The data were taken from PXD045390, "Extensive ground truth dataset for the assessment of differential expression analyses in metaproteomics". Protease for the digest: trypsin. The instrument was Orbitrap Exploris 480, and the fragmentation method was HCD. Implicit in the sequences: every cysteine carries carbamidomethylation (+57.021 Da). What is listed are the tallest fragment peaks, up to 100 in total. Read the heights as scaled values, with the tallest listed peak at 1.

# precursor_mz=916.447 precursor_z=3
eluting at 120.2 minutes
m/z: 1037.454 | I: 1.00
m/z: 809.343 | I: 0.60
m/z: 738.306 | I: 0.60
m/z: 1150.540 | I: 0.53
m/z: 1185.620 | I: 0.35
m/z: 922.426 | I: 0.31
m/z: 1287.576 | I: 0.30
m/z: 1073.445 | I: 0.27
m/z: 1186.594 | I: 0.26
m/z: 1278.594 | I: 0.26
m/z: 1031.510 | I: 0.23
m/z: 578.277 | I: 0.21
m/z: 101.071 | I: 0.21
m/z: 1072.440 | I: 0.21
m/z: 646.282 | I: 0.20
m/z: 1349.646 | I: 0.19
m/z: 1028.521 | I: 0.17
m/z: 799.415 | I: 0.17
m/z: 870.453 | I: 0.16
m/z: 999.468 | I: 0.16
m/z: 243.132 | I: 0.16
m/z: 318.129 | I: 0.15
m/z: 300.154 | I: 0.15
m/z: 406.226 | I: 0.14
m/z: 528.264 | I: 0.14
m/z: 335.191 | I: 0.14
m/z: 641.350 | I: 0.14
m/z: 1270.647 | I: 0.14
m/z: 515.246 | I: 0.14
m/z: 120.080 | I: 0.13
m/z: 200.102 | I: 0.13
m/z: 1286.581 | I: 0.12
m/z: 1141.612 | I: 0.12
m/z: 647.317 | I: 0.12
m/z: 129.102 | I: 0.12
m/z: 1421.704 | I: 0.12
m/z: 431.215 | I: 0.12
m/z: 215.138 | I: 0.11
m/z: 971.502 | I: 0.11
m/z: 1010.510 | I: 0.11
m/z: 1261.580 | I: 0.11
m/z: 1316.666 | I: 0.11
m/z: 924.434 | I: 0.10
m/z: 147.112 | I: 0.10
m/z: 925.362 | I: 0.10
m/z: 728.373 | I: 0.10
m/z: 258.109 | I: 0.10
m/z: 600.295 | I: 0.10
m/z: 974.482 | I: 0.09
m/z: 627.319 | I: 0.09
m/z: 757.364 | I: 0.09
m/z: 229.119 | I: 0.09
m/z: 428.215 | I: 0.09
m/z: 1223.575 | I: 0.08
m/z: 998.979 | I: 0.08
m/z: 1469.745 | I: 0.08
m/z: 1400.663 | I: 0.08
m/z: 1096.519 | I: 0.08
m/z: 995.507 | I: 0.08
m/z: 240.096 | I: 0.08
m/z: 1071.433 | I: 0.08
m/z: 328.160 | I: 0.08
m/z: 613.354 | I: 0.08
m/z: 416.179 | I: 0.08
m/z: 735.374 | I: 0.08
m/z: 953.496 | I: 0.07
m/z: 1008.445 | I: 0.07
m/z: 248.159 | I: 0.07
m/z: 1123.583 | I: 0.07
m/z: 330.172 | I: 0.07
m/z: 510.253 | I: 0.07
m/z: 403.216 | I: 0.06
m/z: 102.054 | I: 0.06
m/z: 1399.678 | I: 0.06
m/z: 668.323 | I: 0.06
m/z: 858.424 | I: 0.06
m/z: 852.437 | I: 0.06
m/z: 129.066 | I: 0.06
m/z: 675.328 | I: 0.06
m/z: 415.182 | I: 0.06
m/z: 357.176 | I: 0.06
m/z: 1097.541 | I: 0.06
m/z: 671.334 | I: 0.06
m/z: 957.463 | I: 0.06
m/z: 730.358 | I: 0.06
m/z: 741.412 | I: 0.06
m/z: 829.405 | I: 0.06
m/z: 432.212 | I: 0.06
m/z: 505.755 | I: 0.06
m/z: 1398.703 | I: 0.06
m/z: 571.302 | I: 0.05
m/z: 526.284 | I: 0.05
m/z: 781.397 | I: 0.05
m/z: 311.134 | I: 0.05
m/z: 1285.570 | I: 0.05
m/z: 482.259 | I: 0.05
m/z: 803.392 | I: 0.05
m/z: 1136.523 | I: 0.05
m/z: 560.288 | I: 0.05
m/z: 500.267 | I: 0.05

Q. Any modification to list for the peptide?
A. None.

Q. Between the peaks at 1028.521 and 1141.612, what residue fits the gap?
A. Observed difference: 113.091. Matching residue: leucine or isoleucine (L/I). Residue mass: 113.084.

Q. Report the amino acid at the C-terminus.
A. K, that is, lysine.

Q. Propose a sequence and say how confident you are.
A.
1. IEGLDLSAATGLEQAQIDLACGDASTK (prob. 0.99)

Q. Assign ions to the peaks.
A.
- 101.071: Q immonium
- 102.054: E immonium
- 129.102: y1-H2O
- 147.112: y1
- 200.102: internal QA
- 215.138: a2
- 229.119: internal LD
- 240.096: internal EQ-H2O
- 243.132: b2
- 248.159: y2
- 258.109: internal EQ
- 300.154: b3
- 328.160: internal QAQ
- 335.191: y3
- 357.176: internal QID
- 406.226: y4
- 415.182: internal EGLD
- 428.215: internal GLEQ
- 500.267: a5
- 510.253: b5-H2O
- 528.264: b5
- 578.277: y6
- 613.354: a6
- 641.350: b6
- 728.373: b7
- 738.306: y7
- 799.415: b8
- 809.343: y8
- 852.437: b9-H2O
- 870.453: b9
- 922.426: y9
- 953.496: b10-H2O
- 971.502: b10
- 1010.510: b11-H2O
- 1028.521: b11
- 1037.454: y10
- 1123.583: b12-H2O
- 1141.612: b12
- 1150.540: y11
- 1261.580: y12-NH3
- 1270.647: b13
- 1278.594: y12
- 1349.646: y13
- 1398.703: b14
- 1469.745: b15
Probably co-isolated: TTDLLTLFDADEATM(ox)R [z=2] - b3 318.129, b4 431.215, y9 1071.433, y11 1285.570